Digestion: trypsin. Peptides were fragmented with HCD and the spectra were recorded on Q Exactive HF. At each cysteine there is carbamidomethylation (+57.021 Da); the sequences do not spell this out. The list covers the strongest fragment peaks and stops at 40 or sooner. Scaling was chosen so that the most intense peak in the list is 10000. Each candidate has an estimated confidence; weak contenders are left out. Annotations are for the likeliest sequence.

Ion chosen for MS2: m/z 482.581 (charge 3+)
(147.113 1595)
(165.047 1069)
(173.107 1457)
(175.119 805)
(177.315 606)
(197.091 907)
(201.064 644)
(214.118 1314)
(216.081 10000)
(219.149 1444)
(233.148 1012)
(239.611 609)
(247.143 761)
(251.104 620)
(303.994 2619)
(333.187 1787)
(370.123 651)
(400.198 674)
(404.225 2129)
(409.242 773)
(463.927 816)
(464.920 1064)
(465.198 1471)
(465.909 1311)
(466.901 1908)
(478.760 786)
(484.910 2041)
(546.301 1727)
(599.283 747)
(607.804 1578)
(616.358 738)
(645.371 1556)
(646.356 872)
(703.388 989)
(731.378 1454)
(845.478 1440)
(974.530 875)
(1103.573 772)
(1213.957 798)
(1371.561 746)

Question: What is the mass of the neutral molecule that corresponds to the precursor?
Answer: From (m/z − 1.00728) × 3 we get 1444.721 Da.

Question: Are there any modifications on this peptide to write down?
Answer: Modifications to report: none.

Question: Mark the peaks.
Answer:
147.113	y1
409.242	y3
546.301	y4
645.371	y5
974.530	y8
1103.573	y9
214.118	b2
478.760	y8-H2O²⁺
607.804	y10-H2O²⁺
197.091	b2-NH3
400.198	VHY internal

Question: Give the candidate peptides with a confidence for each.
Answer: VNEEESLVHYVK
Confidence in the match: 99%
Not ruled out: none